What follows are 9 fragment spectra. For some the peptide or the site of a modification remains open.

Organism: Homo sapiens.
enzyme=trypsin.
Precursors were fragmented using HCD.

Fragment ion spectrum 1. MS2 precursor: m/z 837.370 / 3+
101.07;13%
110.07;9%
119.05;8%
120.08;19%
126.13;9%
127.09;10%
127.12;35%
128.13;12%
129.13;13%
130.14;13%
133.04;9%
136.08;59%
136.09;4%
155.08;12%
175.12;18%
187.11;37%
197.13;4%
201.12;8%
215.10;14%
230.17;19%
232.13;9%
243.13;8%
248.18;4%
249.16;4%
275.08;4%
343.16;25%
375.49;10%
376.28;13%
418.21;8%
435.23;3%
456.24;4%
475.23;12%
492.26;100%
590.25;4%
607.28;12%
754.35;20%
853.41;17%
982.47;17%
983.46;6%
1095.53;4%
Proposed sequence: DVQLEGGC[+57.0215]NYDYIEVFDGPYR via the M+1 peak [likely]; else DVQLEGGC[+57.0215]N[+0.9840]YDYIEVFDGPYR [unlikely]
Protein: Scavenger receptor cysteine-rich domain-containing protein DMBT1 (DMBT1, Q9UGM3)
Protein positions: 2052-2072
Explained peaks, taking the likeliest candidate:
101.07;13% <Imm-Q>
110.07;9% <n/a>
119.05;8% <n/a>
120.08;19% <Imm-F>
126.13;9% <n/a>
127.09;10% <internal GP-CO>
127.12;35% <n/a>
128.13;12% <n/a>
129.13;13% <n/a>
130.14;13% <n/a>
133.04;9% <Imm-C(cam)>
136.08;59% <Imm-Y>
136.09;4% <n/a>
155.08;12% <internal GP>
175.12;18% <y1+>
187.11;37% <a2+>
197.13;4% <n/a>
201.12;8% <n/a>
215.10;14% <b2+>
230.17;19% <n/a>
232.13;9% <n/a>
243.13;8% <internal LE>
248.18;4% <n/a>
249.16;4% <n/a>
275.08;4% <internal C[+57.0215]N>
343.16;25% <b3+>
375.49;10% <n/a>
376.28;13% <n/a>
418.21;8% <y3-NH3+>
435.23;3% <y3+>
456.24;4% <b4+>
475.23;12% <y4-NH3+>
492.26;100% <y4+>
590.25;4% <y5-NH3+>
607.28;12% <y5+>
754.35;20% <y6+>
853.41;17% <y7+>
982.47;17% <y8+>
983.46;6% <n/a>
1095.53;4% <y9+>

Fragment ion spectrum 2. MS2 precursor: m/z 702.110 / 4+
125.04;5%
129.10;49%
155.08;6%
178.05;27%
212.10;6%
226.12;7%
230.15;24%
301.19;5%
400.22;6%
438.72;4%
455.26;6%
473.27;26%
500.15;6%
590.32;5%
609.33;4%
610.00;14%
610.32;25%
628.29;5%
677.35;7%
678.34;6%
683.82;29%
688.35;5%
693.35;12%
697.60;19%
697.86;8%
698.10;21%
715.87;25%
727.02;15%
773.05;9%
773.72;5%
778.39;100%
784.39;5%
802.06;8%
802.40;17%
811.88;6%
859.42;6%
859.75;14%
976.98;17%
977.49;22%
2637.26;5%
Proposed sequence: TKATAPGPEGGGTLHPNPTDKTSSIQSR [probable]
Mods: none
Calculated mass: 2804.4053 Da
Protein: Breast cancer anti-estrogen resistance protein 1 (BCAR1, P56945)
Protein positions: 608-635
Order taken from the database: T1-K2, P6-G7, P8-E9, G10-L14, P16-N17, P18-T22, S24-R28
Explained peaks:
125.04;5% <n/a>
129.10;49% <n/a>
155.08;6% <internal PG>
178.05;27% <n/a>
212.10;6% <internal PN>
226.12;7% <internal APG>
230.15;24% <b2+>
301.19;5% <b3+>
400.22;6% <n/a>
438.72;4% <n/a>
455.26;6% <b5-H2O+>
473.27;26% <b5+>
500.15;6% <n/a>
590.32;5% <y5+>
609.33;4% <b7-H2O+>
610.00;14% <n/a>
610.32;25% <y11++>
628.29;5% <n/a>
677.35;7% <y6+>
678.34;6% <n/a>
683.82;29% <n/a>
688.35;5% <b15++>
693.35;12% <n/a>
697.60;19% <prec-H2O++++>
697.86;8% <prec-NH3++++>
698.10;21% <prec-NH3++++ isotope>
715.87;25% <y13++>
727.02;15% <y21+++>
773.05;9% <n/a>
773.72;5% <n/a>
778.39;100% <y23+++>
784.39;5% <y14++>
802.06;8% <y24+++>
802.40;17% <y24+++ isotope>
811.88;6% <n/a>
859.42;6% <y26+++>
859.75;14% <y26+++ isotope>
976.98;17% <y19++>
977.49;22% <y19++ isotope>
2637.26;5% <n/a>

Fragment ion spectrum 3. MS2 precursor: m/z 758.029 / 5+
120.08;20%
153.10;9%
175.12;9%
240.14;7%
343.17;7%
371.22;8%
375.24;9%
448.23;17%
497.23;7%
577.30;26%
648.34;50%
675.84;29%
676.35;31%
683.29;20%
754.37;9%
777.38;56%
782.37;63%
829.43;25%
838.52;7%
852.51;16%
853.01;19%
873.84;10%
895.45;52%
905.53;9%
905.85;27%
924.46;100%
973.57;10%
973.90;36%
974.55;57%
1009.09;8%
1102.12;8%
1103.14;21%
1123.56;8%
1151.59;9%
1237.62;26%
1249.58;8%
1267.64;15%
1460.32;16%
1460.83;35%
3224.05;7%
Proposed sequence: APALGGSFAGLEPMGLLWALEPEKPLVRLVKRDVR [possible]
Explained peaks:
120.08;20% <Imm-F>
153.10;9% <n/a>
175.12;9% <y1+>
240.14;7% <b3+>
343.17;7% <n/a>
371.22;8% <n/a>
375.24;9% <n/a>
448.23;17% <n/a>
497.23;7% <n/a>
577.30;26% <n/a>
648.34;50% <n/a>
675.84;29% <n/a>
676.35;31% <n/a>
683.29;20% <n/a>
754.37;9% <n/a>
777.38;56% <n/a>
782.37;63% <n/a>
829.43;25% <b10+>
838.52;7% <n/a>
852.51;16% <n/a>
853.01;19% <n/a>
873.84;10% <n/a>
895.45;52% <n/a>
905.53;9% <n/a>
905.85;27% <y23+++>
924.46;100% <n/a>
973.57;10% <n/a>
973.90;36% <n/a>
974.55;57% <n/a>
1009.09;8% <n/a>
1102.12;8% <n/a>
1103.14;21% <n/a>
1123.56;8% <n/a>
1151.59;9% <n/a>
1237.62;26% <n/a>
1249.58;8% <n/a>
1267.64;15% <n/a>
1460.32;16% <n/a>
1460.83;35% <n/a>
3224.05;7% <n/a>

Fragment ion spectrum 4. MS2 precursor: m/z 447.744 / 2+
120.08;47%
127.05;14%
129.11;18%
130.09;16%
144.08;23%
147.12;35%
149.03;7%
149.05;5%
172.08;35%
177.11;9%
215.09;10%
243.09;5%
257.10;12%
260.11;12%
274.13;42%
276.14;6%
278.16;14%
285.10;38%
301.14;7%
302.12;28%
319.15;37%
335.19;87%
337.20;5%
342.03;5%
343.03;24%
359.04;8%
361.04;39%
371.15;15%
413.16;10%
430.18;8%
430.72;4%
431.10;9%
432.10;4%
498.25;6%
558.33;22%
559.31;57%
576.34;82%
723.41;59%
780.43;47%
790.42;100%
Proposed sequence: NGFKLGMK [probable]
Mods: none
Calculated mass: 893.4793 Da
Protein: Lethal(3)malignant brain tumor-like protein 1 (L3MBTL1, Q9Y468)
Protein positions: 304-311
Order taken from the database: F3-K8
Explained peaks:
120.08;47% <n/a>
127.05;14% <n/a>
129.11;18% <n/a>
130.09;16% <n/a>
144.08;23% <n/a>
147.12;35% <n/a>
149.03;7% <n/a>
149.05;5% <n/a>
172.08;35% <n/a>
177.11;9% <n/a>
215.09;10% <n/a>
243.09;5% <n/a>
257.10;12% <n/a>
260.11;12% <n/a>
274.13;42% <n/a>
276.14;6% <n/a>
278.16;14% <n/a>
285.10;38% <n/a>
301.14;7% <n/a>
302.12;28% <n/a>
319.15;37% <n/a>
335.19;87% <n/a>
337.20;5% <n/a>
342.03;5% <n/a>
343.03;24% <n/a>
359.04;8% <n/a>
361.04;39% <n/a>
371.15;15% <n/a>
413.16;10% <n/a>
430.18;8% <n/a>
430.72;4% <n/a>
431.10;9% <n/a>
432.10;4% <n/a>
498.25;6% <n/a>
558.33;22% <n/a>
559.31;57% <n/a>
576.34;82% <n/a>
723.41;59% <y6+>
780.43;47% <y7+>
790.42;100% <n/a>

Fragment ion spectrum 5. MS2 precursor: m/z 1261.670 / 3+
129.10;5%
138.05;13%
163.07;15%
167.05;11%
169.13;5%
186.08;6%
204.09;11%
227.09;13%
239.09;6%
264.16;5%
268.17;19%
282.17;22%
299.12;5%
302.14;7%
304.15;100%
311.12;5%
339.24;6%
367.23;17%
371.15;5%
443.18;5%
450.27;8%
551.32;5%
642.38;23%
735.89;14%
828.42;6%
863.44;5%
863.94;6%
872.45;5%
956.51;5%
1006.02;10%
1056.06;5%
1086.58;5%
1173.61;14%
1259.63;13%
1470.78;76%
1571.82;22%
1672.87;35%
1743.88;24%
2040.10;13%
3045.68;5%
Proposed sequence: TKPLASVTNANTSSTQAAPVAVTTPTVSSGQATPTSPIK via the M+1 peak [possible]
Explained peaks:
129.10;5% <y1-H2O+>
138.05;13% <n/a>
163.07;15% <n/a>
167.05;11% <n/a>
169.13;5% <n/a>
186.08;6% <n/a>
204.09;11% <n/a>
227.09;13% <n/a>
239.09;6% <n/a>
264.16;5% <y5-H2O++>
268.17;19% <internal APV>
282.17;22% <n/a>
299.12;5% <n/a>
302.14;7% <n/a>
304.15;100% <n/a>
311.12;5% <n/a>
339.24;6% <y3-H2O+>
367.23;17% <internal PVAV>
371.15;5% <n/a>
443.18;5% <n/a>
450.27;8% <n/a>
551.32;5% <n/a>
642.38;23% <y6+>
735.89;14% <y15++>
828.42;6% <b17-NH3++>
863.44;5% <b18-H2O++>
863.94;6% <b18-NH3++>
872.45;5% <b18++>
956.51;5% <n/a>
1006.02;10% <b21++>
1056.06;5% <n/a>
1086.58;5% <y11+>
1173.61;14% <y12+>
1259.63;13% <n/a>
1470.78;76% <y15+>
1571.82;22% <y16+>
1672.87;35% <b17+>
1743.88;24% <b18+>
2040.10;13% <n/a>
3045.68;5% <n/a>

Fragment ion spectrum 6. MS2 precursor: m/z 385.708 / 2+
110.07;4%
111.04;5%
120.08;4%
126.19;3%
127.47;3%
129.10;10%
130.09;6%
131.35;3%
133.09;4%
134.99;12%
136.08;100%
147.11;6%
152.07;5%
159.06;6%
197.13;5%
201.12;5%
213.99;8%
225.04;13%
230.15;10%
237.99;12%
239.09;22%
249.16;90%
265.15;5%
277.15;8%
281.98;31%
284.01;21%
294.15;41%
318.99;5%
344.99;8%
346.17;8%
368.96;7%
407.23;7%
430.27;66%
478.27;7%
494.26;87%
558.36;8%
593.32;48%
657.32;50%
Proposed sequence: LYSLM[+15.9949]K [probable]; else LYSIM[+15.9949]K [unlikely]
Mods: oxidation on M5
Calculated mass: 769.4044 Da
Order taken from the database: none
Explained peaks, taking the likeliest candidate:
110.07;4% <n/a>
111.04;5% <n/a>
120.08;4% <n/a>
126.19;3% <n/a>
127.47;3% <n/a>
129.10;10% <y1-H2O+>
130.09;6% <y1-NH3+>
131.35;3% <n/a>
133.09;4% <n/a>
134.99;12% <n/a>
136.08;100% <Imm-Y>
147.11;6% <y1+>
152.07;5% <n/a>
159.06;6% <n/a>
197.13;5% <n/a>
201.12;5% <internal SL>
213.99;8% <n/a>
225.04;13% <n/a>
230.15;10% <y2-CH4SO+>
237.99;12% <n/a>
239.09;22% <n/a>
249.16;90% <a2+>
265.15;5% <n/a>
277.15;8% <b2+>
281.98;31% <n/a>
284.01;21% <n/a>
294.15;41% <y2+>
318.99;5% <n/a>
344.99;8% <n/a>
346.17;8% <b3-H2O+>
368.96;7% <n/a>
407.23;7% <y3+>
430.27;66% <y4-CH4SO+>
478.27;7% <n/a>
494.26;87% <y4+>
558.36;8% <n/a>
593.32;48% <y5-CH4SO+>
657.32;50% <y5+>

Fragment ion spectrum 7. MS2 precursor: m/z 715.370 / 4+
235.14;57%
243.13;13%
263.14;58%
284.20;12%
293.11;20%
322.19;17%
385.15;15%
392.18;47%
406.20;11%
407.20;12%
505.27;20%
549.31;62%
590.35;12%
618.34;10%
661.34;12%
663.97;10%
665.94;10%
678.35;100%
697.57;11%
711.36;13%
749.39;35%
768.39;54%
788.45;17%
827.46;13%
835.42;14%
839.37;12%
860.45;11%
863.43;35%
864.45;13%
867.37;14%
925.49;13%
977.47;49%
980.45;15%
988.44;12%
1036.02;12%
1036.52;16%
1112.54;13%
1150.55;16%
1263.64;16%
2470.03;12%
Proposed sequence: VYELLGLLGEVHPSEMINNAENLFR via the M+1 peak [probable]
Mods: none
Calculated mass: 2856.4480 Da
Protein: DNA-dependent protein kinase catalytic subunit (PRKDC, P78527)
Protein positions: 174-198
Order taken from the database: V1-Y2, G6-L7, L8-I17, N22-L23, F24-R25
Explained peaks:
235.14;57% <a2+>
243.13;13% <internal EL>
263.14;58% <b2+>
284.20;12% <internal LLG>
293.11;20% <internal YE>
322.19;17% <y2+>
385.15;15% <n/a>
392.18;47% <b3+>
406.20;11% <internal YEL>
407.20;12% <n/a>
505.27;20% <b4+>
549.31;62% <y4+>
590.35;12% <a5+>
618.34;10% <b5+>
661.34;12% <n/a>
663.97;10% <n/a>
665.94;10% <n/a>
678.35;100% <y5+>
697.57;11% <n/a>
711.36;13% <n/a>
749.39;35% <y6+>
768.39;54% <n/a>
788.45;17% <b7+>
827.46;13% <n/a>
835.42;14% <n/a>
839.37;12% <n/a>
860.45;11% <n/a>
863.43;35% <y7+>
864.45;13% <n/a>
867.37;14% <n/a>
925.49;13% <n/a>
977.47;49% <y8+>
980.45;15% <n/a>
988.44;12% <n/a>
1036.02;12% <n/a>
1036.52;16% <n/a>
1112.54;13% <n/a>
1150.55;16% <n/a>
1263.64;16% <n/a>
2470.03;12% <n/a>

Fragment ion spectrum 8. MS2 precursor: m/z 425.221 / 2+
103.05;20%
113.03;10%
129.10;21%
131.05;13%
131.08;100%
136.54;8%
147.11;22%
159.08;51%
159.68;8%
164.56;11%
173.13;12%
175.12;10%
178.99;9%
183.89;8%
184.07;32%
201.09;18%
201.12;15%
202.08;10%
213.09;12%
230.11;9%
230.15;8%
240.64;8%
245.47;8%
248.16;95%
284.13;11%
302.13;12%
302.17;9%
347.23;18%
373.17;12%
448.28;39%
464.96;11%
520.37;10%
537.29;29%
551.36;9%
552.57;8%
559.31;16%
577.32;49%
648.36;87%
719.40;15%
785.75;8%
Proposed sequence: [+43.0058]-SAAETVTK [confident]
Mods: carbamylation on the N-terminus
Calculated mass: 848.4240 Da
Protein: 10 kDa heat shock protein, mitochondrial (HSPE1, P61604)
Protein positions: 21-28
Order taken from the database: none
Explained peaks:
103.05;20% <a1+>
113.03;10% <n/a>
129.10;21% <y1-H2O+>
131.05;13% <b1+>
131.08;100% <n/a>
136.54;8% <n/a>
147.11;22% <y1+>
159.08;51% <n/a>
159.68;8% <n/a>
164.56;11% <n/a>
173.13;12% <internal TV-CO>
175.12;10% <n/a>
178.99;9% <n/a>
183.89;8% <n/a>
184.07;32% <b2-H2O+>
201.09;18% <internal AE>
201.12;15% <internal TV>
202.08;10% <b2+>
213.09;12% <n/a>
230.11;9% <n/a>
230.15;8% <y2-H2O+>
240.64;8% <n/a>
245.47;8% <n/a>
248.16;95% <y2+>
284.13;11% <internal AET-H2O>
302.13;12% <internal AET>
302.17;9% <n/a>
347.23;18% <y3+>
373.17;12% <internal AAET>
448.28;39% <y4+>
464.96;11% <n/a>
520.37;10% <n/a>
537.29;29% <n/a>
551.36;9% <n/a>
552.57;8% <n/a>
559.31;16% <y5-H2O+>
577.32;49% <y5+>
648.36;87% <y6+>
719.40;15% <y7+>
785.75;8% <n/a>

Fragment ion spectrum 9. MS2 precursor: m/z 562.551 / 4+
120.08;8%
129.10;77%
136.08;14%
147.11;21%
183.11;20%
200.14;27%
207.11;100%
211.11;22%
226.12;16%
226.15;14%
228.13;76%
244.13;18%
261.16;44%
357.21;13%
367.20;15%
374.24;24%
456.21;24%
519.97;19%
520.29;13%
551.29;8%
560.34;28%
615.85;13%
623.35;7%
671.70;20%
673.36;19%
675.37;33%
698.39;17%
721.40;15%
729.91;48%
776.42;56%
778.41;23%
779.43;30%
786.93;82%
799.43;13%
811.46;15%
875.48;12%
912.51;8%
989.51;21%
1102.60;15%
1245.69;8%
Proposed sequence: [+43.0058]-FENKINLDKLNVTDSVINK [probable]
Mods: carbamylation on the N-terminus
Calculated mass: 2246.1907 Da
Protein: Serine/threonine-protein kinase RIO1 (RIOK1, Q9BRS2)
Protein positions: 116-134
Order taken from the database: F1-N6, S15-V16
Explained peaks:
120.08;8% <Imm-F>
129.10;77% <y1-H2O+>
136.08;14% <n/a>
147.11;21% <y1+>
183.11;20% <n/a>
200.14;27% <internal IN-CO>
207.11;100% <n/a>
211.11;22% <n/a>
226.12;16% <n/a>
226.15;14% <n/a>
228.13;76% <internal IN>
244.13;18% <y2-NH3+>
261.16;44% <y2+>
357.21;13% <y3-NH3+>
367.20;15% <n/a>
374.24;24% <y3+>
456.21;24% <n/a>
519.97;19% <n/a>
520.29;13% <n/a>
551.29;8% <n/a>
560.34;28% <y5+>
615.85;13% <y11++>
623.35;7% <n/a>
671.70;20% <n/a>
673.36;19% <y12++>
675.37;33% <y6+>
698.39;17% <n/a>
721.40;15% <y13-NH3++>
729.91;48% <y13++>
776.42;56% <y7+>
778.41;23% <b13-NH3++>
779.43;30% <n/a>
786.93;82% <b13++>
799.43;13% <n/a>
811.46;15% <n/a>
875.48;12% <y8+>
912.51;8% <n/a>
989.51;21% <y9+>
1102.60;15% <y10+>
1245.69;8% <n/a>